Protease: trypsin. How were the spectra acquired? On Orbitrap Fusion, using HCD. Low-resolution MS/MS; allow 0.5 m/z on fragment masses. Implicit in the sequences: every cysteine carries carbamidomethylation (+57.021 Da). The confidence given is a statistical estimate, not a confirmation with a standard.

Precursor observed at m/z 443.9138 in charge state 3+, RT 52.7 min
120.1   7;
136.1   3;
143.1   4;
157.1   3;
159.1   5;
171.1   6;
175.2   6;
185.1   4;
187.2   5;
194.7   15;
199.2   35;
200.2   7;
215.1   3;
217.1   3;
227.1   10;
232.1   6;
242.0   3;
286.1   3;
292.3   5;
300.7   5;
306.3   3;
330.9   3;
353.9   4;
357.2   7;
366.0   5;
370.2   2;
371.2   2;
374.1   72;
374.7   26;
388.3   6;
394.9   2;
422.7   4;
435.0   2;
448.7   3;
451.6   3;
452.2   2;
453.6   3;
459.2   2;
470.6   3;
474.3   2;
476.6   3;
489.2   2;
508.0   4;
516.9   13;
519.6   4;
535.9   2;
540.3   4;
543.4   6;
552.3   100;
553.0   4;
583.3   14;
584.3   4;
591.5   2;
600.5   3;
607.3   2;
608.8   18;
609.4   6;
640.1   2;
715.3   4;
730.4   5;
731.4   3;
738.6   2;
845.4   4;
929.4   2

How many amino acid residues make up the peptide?
The peptide has 12 residues.

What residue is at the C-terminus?
That is arginine (R).

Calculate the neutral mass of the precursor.
Evaluating 3 × (m/z − 1.00728) gives 1328.720 Da.

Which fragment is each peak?
120.1  immonium F
194.7  y3^2+
199.2  a2
215.1  y2-NH3
227.1  b2
232.1  y2
370.2  y3-H2O
374.1  y6^2+
388.3  y3
516.9  y9^2+
552.3  y10^2+
583.3  b6
584.3  b6 isotope
608.8  y11^2+
730.4  b7

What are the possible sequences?
1. IIAGLDFPDRGR: 0.99

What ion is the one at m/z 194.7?
m/z 194.7 is y3^2+: the last 3 residues (RGR), charge 2+.

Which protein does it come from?
ABC transporter, ATPase putative sulfate/thiosulfate transporter (cysA, A0A1P8QKU1), residues 51 to 62; number of other genes with the same peptide: 1.

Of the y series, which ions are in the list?
y2, y3, y6, y9, y10 and y11.

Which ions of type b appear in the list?
b2, b6 and b7.